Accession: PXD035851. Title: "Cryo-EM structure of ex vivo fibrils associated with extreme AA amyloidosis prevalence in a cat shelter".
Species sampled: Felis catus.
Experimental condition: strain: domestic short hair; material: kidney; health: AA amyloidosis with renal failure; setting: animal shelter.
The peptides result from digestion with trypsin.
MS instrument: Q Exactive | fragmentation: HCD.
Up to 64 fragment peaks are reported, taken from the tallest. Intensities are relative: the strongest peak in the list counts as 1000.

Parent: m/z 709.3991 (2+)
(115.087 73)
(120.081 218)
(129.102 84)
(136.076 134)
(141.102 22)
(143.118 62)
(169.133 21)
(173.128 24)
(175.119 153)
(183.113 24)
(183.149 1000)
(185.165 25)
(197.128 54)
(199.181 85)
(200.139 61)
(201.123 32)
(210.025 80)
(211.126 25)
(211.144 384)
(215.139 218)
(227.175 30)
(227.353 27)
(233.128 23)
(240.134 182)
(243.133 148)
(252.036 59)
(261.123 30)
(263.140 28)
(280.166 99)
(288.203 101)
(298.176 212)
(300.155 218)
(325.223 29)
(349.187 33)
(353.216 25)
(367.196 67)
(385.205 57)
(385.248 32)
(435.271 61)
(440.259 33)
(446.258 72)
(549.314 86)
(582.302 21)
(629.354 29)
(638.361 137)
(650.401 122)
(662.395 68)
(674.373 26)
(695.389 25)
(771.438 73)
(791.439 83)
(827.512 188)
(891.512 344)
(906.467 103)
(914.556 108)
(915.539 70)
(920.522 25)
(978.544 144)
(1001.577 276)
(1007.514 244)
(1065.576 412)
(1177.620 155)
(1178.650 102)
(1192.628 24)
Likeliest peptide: AAPISSPVLM[Oxidation]FLR
ID confidence: 99%
Not ruled out: none
Explained intensity: 41%
Order taken from the database: P7-V8
Peak identities: a2+ at 115.087 | imm. F at 120.081 | y1+ at 175.119 | b3+ at 240.134 | internal-PIS-H2O at 280.166 | y2+ at 288.203 | internal-PIS at 298.176 | a4+ at 325.223 | b4+ at 353.216 | internal-PISS at 385.205 | y3+ at 435.271 | y7++ at 446.258 | y4+ at 582.302 | y11-H2O++ at 629.354 | y11++ at 638.361 | y5+ at 695.389 | y7-CH4SO+ at 827.512 | y7+ at 891.512 | y8+ at 978.544 | y9-CH4SO+ at 1001.577 | y9+ at 1065.576 | y10+ at 1178.650